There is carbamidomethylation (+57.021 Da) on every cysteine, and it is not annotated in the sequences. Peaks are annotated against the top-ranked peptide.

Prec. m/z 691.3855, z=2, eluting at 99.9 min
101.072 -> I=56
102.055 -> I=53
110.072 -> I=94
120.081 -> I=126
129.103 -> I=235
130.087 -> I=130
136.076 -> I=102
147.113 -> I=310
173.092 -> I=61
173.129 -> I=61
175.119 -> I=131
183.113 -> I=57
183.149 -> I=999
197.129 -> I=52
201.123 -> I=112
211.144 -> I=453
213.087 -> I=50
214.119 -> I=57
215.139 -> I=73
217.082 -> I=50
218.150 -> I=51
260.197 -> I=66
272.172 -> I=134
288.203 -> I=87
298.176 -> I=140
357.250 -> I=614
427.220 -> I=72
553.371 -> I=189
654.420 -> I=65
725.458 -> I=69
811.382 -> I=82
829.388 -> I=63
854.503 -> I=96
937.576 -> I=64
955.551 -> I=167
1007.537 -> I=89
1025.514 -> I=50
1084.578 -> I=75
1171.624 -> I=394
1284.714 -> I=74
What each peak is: 147.113: y_1, 260.197: y_2, 357.250: y_3, 553.371: y_5, 654.420: y_6, 725.458: y_7, 854.503: y_8, 955.551: y_9, 1084.578: y_10, 1171.624: y_11, 1284.714: y_12, 211.144: b_2, 298.176: b_3, 427.220: b_4, 829.388: b_8, 1025.514: b_10, 129.103: y_1-H2O, 130.087: y_1-NH3, 811.382: b_8-H2O, 183.149: a_2, 173.092: int. AT, 173.129: int. LS-CO, 183.113: int. LS-H2O, 197.129: int. PV, 201.123: int. LS, 217.082: int. SE, 102.055: immonium E
Leading candidate: PLSETEATPVPIK
Chance of being right: 99%
Mods: none | Molecular formula: C62H104N14O21 | Calculated monoisotopic mass: 1380.7500 Da | Matched intensity: 81% | Bonds covered: 11 of 12 | Protein: Microtubule-associated protein 4 (MAP4, P27816) | Species: Homo sapiens | Neutral mass: 1380.756 Da | Order not fixed by the main ion series: P9-V10

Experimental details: The sample was sourced from Homo sapiens. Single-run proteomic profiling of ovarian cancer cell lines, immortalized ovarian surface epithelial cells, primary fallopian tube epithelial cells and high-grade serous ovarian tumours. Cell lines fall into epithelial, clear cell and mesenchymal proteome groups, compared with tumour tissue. Sample details: material: cell line; strain: HEYA8. Fragmentation used: HCD.